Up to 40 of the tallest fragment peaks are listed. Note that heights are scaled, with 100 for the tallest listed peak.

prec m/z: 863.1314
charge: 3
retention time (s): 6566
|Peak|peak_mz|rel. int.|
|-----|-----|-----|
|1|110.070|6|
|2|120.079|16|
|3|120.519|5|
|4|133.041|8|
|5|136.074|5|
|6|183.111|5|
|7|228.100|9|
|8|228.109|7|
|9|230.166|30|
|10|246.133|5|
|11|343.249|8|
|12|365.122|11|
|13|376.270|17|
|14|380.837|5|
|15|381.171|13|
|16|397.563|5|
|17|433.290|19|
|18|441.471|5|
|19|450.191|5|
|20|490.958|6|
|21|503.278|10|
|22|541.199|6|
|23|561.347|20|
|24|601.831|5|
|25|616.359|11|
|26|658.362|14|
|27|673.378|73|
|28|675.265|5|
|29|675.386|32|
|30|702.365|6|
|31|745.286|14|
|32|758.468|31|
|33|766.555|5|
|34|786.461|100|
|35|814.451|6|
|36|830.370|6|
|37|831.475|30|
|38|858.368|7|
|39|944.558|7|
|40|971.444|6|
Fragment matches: {"y1": 376.270, "y2": 433.290, "y4": 561.347, "y5": 675.386, "y7": 831.475, "y8": 944.558, "b1": 343.249, "b2": 503.278, "b3": 616.359, "b4": 673.378, "b5": 786.461, "y5-NH3": 658.362, "y7-NH3": 814.451, "a5": 758.468, "int C[Carbamidomethyl]FG": 365.122, "int PPGE": 381.171, "int PPGEC[Carbamidomethyl]": 541.199, "immonium F": 120.079, "immonium C(cam)": 133.041, "whole tag": 230.166}
Possible sequences:
#1 [TMT6plex]-LC[Carbamidomethyl]LGIPPGEC[Carbamidomethyl]FGLLGVNGAGK[TMT6plex] (confidence 0.50)
#2 [TMT6plex]-IC[Carbamidomethyl]IGIPPGEC[Carbamidomethyl]FGLLGVNGAGK[TMT6plex] (confidence 0.50)
Observed mass: 2586.372 Da

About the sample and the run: The sample was obtained from Mus musculus. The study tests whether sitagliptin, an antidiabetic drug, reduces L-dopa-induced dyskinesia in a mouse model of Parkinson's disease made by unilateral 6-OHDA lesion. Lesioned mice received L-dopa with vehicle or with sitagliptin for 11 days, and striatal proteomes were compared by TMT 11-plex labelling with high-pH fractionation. The digestion used trypsin. MS2 spectra: HCD, acquired on Orbitrap Exploris 240.